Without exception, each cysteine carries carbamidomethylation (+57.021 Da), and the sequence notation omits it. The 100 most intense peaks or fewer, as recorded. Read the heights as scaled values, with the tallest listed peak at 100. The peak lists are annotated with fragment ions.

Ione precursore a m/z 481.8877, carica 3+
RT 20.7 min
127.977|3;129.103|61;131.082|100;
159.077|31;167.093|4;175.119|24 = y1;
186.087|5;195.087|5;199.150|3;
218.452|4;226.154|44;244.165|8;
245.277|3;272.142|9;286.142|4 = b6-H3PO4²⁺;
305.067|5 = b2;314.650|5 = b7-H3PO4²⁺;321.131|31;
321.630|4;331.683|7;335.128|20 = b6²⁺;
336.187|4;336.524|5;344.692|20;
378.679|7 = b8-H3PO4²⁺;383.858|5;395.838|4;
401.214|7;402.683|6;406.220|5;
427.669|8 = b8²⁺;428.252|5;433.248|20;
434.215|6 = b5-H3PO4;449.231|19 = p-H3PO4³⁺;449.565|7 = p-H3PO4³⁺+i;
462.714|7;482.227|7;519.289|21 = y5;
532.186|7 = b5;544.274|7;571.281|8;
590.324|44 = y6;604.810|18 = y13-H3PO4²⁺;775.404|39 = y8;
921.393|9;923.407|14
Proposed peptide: HS[+79.9663]GIGHGQASSAVR (confidence 99%)
Mods: phosphorylation on S2
Chemical formula: C55H91N22O22P
Theoretical neutral mass: 1442.6416 Da
Precursor error: -0.2 ppm
Backbone bonds with an ion: 6 of 13

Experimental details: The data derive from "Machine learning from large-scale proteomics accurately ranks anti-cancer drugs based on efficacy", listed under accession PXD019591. Sample from Homo sapiens. The digesting enzyme was trypsin. Data acquired on Q Exactive Plus.